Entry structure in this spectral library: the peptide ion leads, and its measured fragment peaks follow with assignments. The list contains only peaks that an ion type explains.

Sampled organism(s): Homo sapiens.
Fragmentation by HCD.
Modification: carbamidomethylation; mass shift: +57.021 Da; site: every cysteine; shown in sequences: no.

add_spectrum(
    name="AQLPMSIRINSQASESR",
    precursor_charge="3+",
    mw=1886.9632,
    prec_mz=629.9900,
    mass_to_charge=[158.092, 175.119, 183.076, 200.102, 245.123, 262.150, 478.224, 549.261, 574.293, 677.323, 764.351, 878.393, 991.475],
    height=[7, 14, 62, 55, 6, 100, 14, 25, 5, 6, 10, 9, 11],
    assignment=["y1-NH3", "y1", "b2-NH3", "b2", "y2-NH3", "y2", "y4", "y5", "y10^2", "y6", "y7", "y8", "y9"]
)
Confidence in the match: 0.90

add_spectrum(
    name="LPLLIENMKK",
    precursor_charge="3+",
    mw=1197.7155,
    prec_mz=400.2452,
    mass_to_charge=[129.102, 130.086, 147.113, 183.149, 195.114, 199.181, 211.144, 215.139, 227.176, 243.134, 275.208, 324.228, 406.249, 409.318, 437.314, 520.292, 631.319, 649.336, 762.418, 875.499],
    height=[36, 6, 23, 100, 3, 54, 97, 5, 30, 4, 5, 49, 4, 9, 25, 31, 6, 47, 53, 50],
    assignment=["y1-H2O", "y1-NH3", "y1", "a2", "y3-NH3^2", "int LL-CO", "b2", "int IE-CO", "int LL", "int IE", "y2", "b3", "y3", "a4", "b4", "y4", "y5-H2O", "y5", "y6", "y7"]
)
Confidence in the match: 0.99

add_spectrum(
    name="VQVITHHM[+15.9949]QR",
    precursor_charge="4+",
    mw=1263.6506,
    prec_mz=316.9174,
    mass_to_charge=[110.071, 175.118, 200.138, 210.122, 211.104, 228.133, 262.139, 286.148, 294.138, 303.176, 327.201, 330.668, 352.198, 362.667, 376.169, 381.192, 413.191, 437.733, 450.210, 469.732, 523.271, 587.268, 660.328, 724.329],
    height=[69, 28, 11, 11, 15, 24, 63, 16, 25, 26, 10, 47, 10, 50, 8, 43, 36, 22, 16, 20, 100, 60, 7, 4],
    assignment=["imm. H", "y1", "a2", "b2-H2O", "b2-NH3", "b2", "y4-CH4SO^2", "y2-NH3", "y4^2", "y2", "b3", "y5-CH4SO^2", "int ITH", "y5^2", "int THH", "y6-CH4SO^2", "y6^2", "y7-CH4SO^2", "y3", "y7^2", "y4-CH4SO", "y4", "y5-CH4SO", "y5"]
)
Confidence in the match: 0.99